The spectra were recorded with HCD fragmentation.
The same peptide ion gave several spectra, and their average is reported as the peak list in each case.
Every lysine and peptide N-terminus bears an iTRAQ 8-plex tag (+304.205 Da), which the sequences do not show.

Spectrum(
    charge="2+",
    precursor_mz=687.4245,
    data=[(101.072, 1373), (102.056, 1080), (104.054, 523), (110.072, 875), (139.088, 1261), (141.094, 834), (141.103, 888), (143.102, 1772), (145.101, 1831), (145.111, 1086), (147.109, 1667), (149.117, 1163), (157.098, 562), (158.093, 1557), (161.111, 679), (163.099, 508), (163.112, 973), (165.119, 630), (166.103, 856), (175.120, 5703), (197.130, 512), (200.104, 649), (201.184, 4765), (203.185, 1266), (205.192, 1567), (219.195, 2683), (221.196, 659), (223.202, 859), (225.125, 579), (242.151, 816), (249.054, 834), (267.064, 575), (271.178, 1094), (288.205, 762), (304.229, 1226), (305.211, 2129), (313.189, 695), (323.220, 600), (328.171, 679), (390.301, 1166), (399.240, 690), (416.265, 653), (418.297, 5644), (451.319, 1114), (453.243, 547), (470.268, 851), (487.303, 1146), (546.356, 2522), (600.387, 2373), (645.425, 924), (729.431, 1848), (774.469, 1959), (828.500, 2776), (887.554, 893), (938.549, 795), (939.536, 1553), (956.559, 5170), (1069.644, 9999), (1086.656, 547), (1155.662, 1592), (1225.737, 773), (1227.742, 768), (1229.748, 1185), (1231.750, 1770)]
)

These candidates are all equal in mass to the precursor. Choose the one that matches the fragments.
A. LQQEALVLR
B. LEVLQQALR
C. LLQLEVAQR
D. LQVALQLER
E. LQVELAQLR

E, that is, LQVELAQLR.

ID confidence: 99%
Fragment matches:
ion	m/z
immonium Q	101.072
immonium E	102.056
y1-NH3	158.093
y1	175.120
int AQ	200.104
int QL	242.151
y2-NH3	271.178
y2	288.205
whole tag	305.211
int LAQ	313.189
a1	390.301
y3-NH3	399.240
y3	416.265
b1	418.297
int QVEL	470.268
y4	487.303
b2	546.356
y5	600.387
b3	645.425
y6	729.431
b4	774.469
y7	828.500
b5	887.554
y8-H2O	938.549
y8-NH3	939.536
y8	956.559
b7	1086.656